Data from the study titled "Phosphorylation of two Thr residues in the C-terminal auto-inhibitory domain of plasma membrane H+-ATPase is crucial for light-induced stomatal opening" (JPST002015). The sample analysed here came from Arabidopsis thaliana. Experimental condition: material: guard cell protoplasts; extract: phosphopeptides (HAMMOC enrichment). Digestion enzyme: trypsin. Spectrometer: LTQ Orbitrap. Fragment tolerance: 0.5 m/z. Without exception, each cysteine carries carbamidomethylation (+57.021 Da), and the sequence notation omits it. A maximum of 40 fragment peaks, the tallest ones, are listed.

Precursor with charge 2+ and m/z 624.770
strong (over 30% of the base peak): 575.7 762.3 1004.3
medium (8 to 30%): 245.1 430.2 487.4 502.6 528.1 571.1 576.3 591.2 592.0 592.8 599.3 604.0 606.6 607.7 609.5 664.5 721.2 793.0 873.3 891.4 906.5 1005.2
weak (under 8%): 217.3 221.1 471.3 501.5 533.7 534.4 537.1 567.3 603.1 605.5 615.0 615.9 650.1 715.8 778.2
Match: LMLEYAGS(ph)ER
P(correct): 99%
Lower-ranked matches: n/a
Formula: C50H82N13O20PS; Cleavages seen: 6 of 9; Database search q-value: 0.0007; Precursor neutral mass: 1247.525 Da; Residues whose order the peaks leave open: L1-M2, S8-R10
Assigned peaks: y3 = 471.3 | y4 = 528.1 | y5 = 599.3 | y6 = 762.3 | y7 = 891.4 | y8 = 1004.3 | y8++ = 502.6 | b2 = 245.1 | b4 = 487.4 | b5 = 650.1 | b6 = 721.2 | b7 = 778.2 | y4-H3PO4 = 430.2 | y5-H3PO4 = 501.5 | y6-H3PO4 = 664.5 | y7-H2O = 873.3 | y8-H3PO4 = 906.5 | a2 = 217.3 | parent-H3PO4++ = 575.7 | y8 iso1 = 1005.2